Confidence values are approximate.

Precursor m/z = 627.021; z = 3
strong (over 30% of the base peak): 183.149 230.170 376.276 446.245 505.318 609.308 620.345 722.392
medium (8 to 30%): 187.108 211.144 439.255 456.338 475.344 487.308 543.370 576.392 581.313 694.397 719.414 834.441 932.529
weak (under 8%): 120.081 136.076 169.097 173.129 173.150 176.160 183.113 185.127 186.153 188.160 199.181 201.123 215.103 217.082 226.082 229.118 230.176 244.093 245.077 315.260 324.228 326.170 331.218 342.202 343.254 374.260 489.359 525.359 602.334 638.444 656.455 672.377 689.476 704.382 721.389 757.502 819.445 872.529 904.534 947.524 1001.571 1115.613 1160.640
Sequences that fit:
  [TMT6plex]-TDYIPLLDVDEK[TMT6plex] (99%)
Monoisotopic mass: 1878.0392 Da | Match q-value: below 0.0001 | From protein: Microtubule-associated protein 4 (MAP4, P27816) | Position in protein: 45-56 | Residues whose order the peaks leave open: none
Fragment matches: 376.28 = y1, 505.32 = y2, 620.35 = y3, 719.41 = y4, 834.44 = y5, 947.52 = y6, 331.22 = b1, 446.25 = b2, 609.31 = b3, 722.39 = b4, 819.45 = b5, 932.53 = b6, 1160.64 = b8, 487.31 = y2-H2O, 602.33 = y3-H2O, 704.38 = b4-H2O, 581.31 = a3, 694.40 = a4, 904.53 = a6, 183.15 = int(IP-CO), 187.11 = int(DV-CO), 201.12 = int(LD-CO), 211.14 = int(IP), 215.10 = int(DV), 217.08 = int(DE-CO), 229.12 = int(LD), 245.08 = int(DE), 324.23 = int(IPL), 342.20 = int(LLD), 439.26 = int(PLLD), 136.08 = immonium Y, 230.17 = intact tag

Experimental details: Source organism: Homo sapiens. Sample details: run type: fraction series; material: cells; fraction: 3. The proteins had been digested by trypsin. Fragmentation: HCD; instrument: Q Exactive HF.